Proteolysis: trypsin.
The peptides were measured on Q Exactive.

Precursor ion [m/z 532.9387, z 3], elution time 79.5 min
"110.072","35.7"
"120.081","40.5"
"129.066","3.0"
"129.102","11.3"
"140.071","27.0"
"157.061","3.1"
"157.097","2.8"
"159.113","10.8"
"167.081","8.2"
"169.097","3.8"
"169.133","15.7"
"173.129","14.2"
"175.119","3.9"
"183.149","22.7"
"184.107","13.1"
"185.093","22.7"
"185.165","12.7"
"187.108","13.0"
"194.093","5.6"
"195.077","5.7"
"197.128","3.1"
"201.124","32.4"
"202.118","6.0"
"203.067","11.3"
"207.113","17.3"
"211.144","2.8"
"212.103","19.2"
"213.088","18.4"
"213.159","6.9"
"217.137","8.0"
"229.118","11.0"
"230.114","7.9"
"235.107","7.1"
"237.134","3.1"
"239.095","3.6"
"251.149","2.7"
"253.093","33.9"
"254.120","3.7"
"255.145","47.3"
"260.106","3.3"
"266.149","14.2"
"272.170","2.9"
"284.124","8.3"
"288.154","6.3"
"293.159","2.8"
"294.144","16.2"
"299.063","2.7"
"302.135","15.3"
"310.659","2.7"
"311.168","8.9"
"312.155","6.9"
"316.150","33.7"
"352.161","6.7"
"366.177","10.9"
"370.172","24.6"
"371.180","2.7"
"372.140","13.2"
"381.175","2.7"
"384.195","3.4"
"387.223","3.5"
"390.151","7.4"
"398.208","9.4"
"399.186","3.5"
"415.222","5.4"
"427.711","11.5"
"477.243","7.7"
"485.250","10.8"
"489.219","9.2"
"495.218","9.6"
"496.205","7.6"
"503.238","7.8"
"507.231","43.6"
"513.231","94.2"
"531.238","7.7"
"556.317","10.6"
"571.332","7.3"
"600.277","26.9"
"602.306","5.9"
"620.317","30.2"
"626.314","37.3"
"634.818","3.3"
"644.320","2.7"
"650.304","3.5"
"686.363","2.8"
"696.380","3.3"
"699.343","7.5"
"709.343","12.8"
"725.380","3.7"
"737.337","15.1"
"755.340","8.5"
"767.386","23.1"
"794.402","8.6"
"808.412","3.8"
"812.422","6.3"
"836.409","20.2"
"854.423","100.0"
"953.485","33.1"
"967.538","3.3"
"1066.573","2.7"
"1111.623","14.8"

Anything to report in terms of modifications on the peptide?
The answer is no.

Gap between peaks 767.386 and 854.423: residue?
The separation is 87.037, consistent with serine (S) at residue mass 87.032.

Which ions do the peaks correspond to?
110.072 [imm. H] | 120.081 [imm. F] | 159.113 [int(VS-CO)] | 169.097 [int(VS-H2O)] | 173.129 [int(TV-CO)] | 185.165 [int(IV-CO)] | 187.108 [int(VS)] | 201.124 [int(TV)] | 202.118 [a2] | 203.067 [int(SD)] | 207.113 [int(SF-CO)] | 212.103 [b2-H2O] | 213.088 [b2-NH3] | 213.159 [int(IV)] | 229.118 [int(DI)] | 230.114 [b2] | 235.107 [int(SF)] | 237.134 [y2-H2O] | 251.149 [int(LH)] | 253.093 [int(HD)] | 254.120 [y4^2] | 255.145 [y2] | 284.124 [int(VSD-H2O)] | 288.154 [int(TVS)] | 302.135 [int(VSD)] | 310.659 [y5^2] | 311.168 [b3-H2O] | 312.155 [b3-NH3] | 316.150 [int(SDI)] | 352.161 [y3-H2O] | 366.177 [int(LHD)] | 370.172 [y3] | 384.195 [y6^2] | 390.151 [int(HDH)] | 398.208 [b4-H2O] | 399.186 [b4-NH3] | 415.222 [int(VSDI)] | 427.711 [y7^2] | 477.243 [y8^2] | 485.250 [int(SFLH)] | 489.219 [y4-H2O] | 503.238 [int(LHDH)] | 507.231 [y4] | 513.231 [b5-H2O] | 531.238 [b5] | 602.306 [y5-H2O] | 620.317 [y5] | 626.314 [b6-H2O] | 634.818 [y11^2] | 644.320 [b6] | 725.380 [b7-H2O] | 767.386 [y6] | 812.422 [b8-H2O] | 836.409 [y7-H2O] | 854.423 [y7] | 953.485 [y8] | 1066.573 [y9]

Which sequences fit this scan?
QTVSDIVSFLHDHV
Chance of being right: 99%

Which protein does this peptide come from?
Alpha/beta hydrolase fold-3 domain-containing protein (DPMN_006844, A0A9D4RXU5), residues 309 to 322; the same sequence is also encoded elsewhere (other genes: 1).

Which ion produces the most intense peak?
The peak at m/z 854.423 is the ion y7, which here means the last 7 residues (SFLHDHV), charge 1+.

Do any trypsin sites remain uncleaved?
No.